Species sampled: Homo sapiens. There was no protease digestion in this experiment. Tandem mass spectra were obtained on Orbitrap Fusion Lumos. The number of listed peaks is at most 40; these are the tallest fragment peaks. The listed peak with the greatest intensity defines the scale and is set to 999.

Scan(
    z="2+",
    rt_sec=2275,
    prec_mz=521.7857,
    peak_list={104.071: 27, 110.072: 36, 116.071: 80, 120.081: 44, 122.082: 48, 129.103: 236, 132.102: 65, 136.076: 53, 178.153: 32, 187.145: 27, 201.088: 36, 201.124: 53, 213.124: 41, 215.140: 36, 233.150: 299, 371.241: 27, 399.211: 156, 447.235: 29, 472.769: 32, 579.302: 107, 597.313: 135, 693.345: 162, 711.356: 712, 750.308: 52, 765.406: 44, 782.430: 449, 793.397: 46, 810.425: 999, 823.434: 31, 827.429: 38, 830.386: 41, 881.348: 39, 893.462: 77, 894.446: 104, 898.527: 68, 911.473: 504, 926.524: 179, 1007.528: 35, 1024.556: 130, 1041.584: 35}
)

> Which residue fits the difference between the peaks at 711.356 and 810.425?
The gap equals 99.069 and corresponds to valine (V), which has a residue mass of 99.068.

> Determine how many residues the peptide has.
Residues: 9.

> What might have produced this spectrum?
1. RNQPTNVTL - 0.99

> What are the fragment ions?
| m/z | ion |
|---|---|
| 810.425 | b7+ |
| 711.356 | b6+ |
| 911.473 | b8+ |
| 782.430 | a7+ |
| 233.150 | y2+ |
| 693.345 | b6-H2O+ |
| 399.211 | b3+ |
| 597.313 | b5+ |
| 579.302 | b5-H2O+ |
| 894.446 | b8-NH3+ |
| 893.462 | b8-H2O+ |
| 132.102 | y1+ |
| 201.124 | internal VT |
| 793.397 | b7-NH3+ |
| 215.140 | y2-H2O+ |
| 447.235 | b8-H2O++ |

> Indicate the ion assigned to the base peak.
At m/z 810.425 the ion is b7+, which denotes the first 7 residues (RNQPTNV), charge 1+.

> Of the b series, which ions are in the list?
b3, b5, b6, b7 and b8.

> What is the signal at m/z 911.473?
Ion b8+ is the peak at m/z 911.473: the first 8 residues (RNQPTNVT), charge 1+.

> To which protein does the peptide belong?
Ribonucleases P/MRP protein subunit POP1 (POP1, Q99575), residues 14 to 22.